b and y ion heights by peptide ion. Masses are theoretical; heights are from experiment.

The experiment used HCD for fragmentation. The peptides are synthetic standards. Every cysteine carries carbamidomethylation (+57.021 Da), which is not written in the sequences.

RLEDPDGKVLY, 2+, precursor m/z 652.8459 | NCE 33
182.08 | 0.07 = y1
270.19 | 0.03 = b2
295.17 | 0.15 = y2
392.19 | 0.01 = b7^2
394.23 | 0.01 = y3
399.24 | 0.09 = b3
456.23 | 0.05 = b8^2
505.77 | 0.74 = b9^2
514.26 | 1.00 = b4
522.33 | 0.01 = y4
562.31 | 0.28 = b10^2
579.35 | 0.02 = y5
611.31 | 0.03 = b5
726.34 | 0.44 = b6
783.36 | 0.46 = b7
791.43 | 0.05 = y7
911.46 | 0.39 = b8
1010.53 | 0.09 = b9

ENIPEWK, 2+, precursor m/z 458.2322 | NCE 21
147.11 | 0.09 = y1
244.09 | 0.18 = b2
280.15 | 0.11 = y4^2
333.19 | 0.09 = y2
336.69 | 0.03 = y5^2
357.18 | 0.06 = b3
462.23 | 0.06 = y3
559.29 | 1.00 = y4
672.37 | 0.09 = y5
786.41 | 0.01 = y6

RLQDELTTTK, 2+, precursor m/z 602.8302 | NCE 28
147.11 | 0.81 = y1
248.16 | 1.00 = y2
270.19 | 0.04 = b2
321.66 | 0.04 = b5^2
349.21 | 0.56 = y3
378.21 | 0.06 = b6^2
398.25 | 0.09 = b3
428.73 | 0.16 = b7^2
450.26 | 0.31 = y4
513.28 | 0.85 = b4
563.34 | 0.20 = y5
642.32 | 0.66 = b5
692.38 | 0.57 = y6
755.40 | 0.60 = b6
807.41 | 0.04 = y7
856.45 | 0.65 = b7
935.47 | 0.03 = y8
957.50 | 0.70 = b8
1048.55 | 0.05 = y9
1058.55 | 0.60 = b9

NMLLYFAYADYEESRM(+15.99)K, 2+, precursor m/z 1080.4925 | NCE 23
246.09 | 0.14 = b2
359.17 | 0.21 = b3
472.26 | 0.38 = b4
782.39 | 0.14 = b6
844.87 | 0.16 = y13^2
853.43 | 0.15 = b7
957.95 | 0.54 = y15^2
958.43 | 1.00 = y7
1016.49 | 0.73 = b8
1073.46 | 0.58 = y8
1144.49 | 0.47 = y9
1202.56 | 0.56 = b10
1307.56 | 0.44 = y10
1378.59 | 0.23 = y11
1525.66 | 0.23 = y12

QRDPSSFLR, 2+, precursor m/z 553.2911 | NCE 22
175.12 | 0.21 = y1
285.17 | 0.09 = b2
400.19 | 0.94 = b3
466.24 | 0.03 = b8^2
706.39 | 1.00 = y6
818.38 | 0.07 = b7
821.42 | 0.12 = y7
931.46 | 0.16 = b8

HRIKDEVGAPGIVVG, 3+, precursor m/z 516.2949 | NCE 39
175.11 | 0.87 = y2
274.18 | 0.03 = y3
294.17 | 0.18 = b2
390.21 | 0.07 = b6^2
407.25 | 0.05 = b3
439.75 | 0.09 = b7^2
468.26 | 0.08 = b8^2
503.78 | 0.61 = b9^2
535.35 | 0.05 = b4
552.30 | 0.10 = b10^2
580.81 | 1.00 = b11^2
637.35 | 0.34 = b12^2
650.37 | 0.17 = b5
686.89 | 0.03 = b13^2
779.42 | 0.09 = b6
878.48 | 0.12 = b7
935.51 | 0.14 = b8
1006.54 | 0.45 = b9
1160.62 | 0.18 = b11
1273.70 | 0.04 = b12

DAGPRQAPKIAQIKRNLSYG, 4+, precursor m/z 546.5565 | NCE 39
187.07 | 0.41 = b2
239.10 | 0.49 = y2
244.09 | 0.09 = b3
313.16 | 0.06 = b6^2
348.67 | 0.15 = b7^2
397.20 | 0.09 = b8^2
461.25 | 0.07 = b9^2
475.77 | 0.09 = y8^2
492.29 | 0.11 = b14^3
497.25 | 0.10 = b5
517.79 | 0.36 = b10^2
544.32 | 0.07 = b15^3
553.31 | 0.23 = b11^2
575.32 | 0.07 = y10^2
582.34 | 0.25 = b16^3
617.34 | 0.08 = b12^2
620.03 | 0.09 = b17^3
625.31 | 0.25 = b6
631.86 | 0.05 = y11^2
649.04 | 0.20 = b18^3
666.38 | 0.10 = y18^3
695.91 | 0.06 = y12^2
696.34 | 1.00 = b7
709.36 | 0.10 = y6
744.44 | 0.09 = y13^2
793.40 | 0.04 = b8
837.46 | 0.16 = y7
873.00 | 0.04 = b16^2
921.49 | 0.30 = b9
950.54 | 0.10 = y8
1078.60 | 0.06 = y9
1149.64 | 0.07 = y10
1262.72 | 0.05 = y11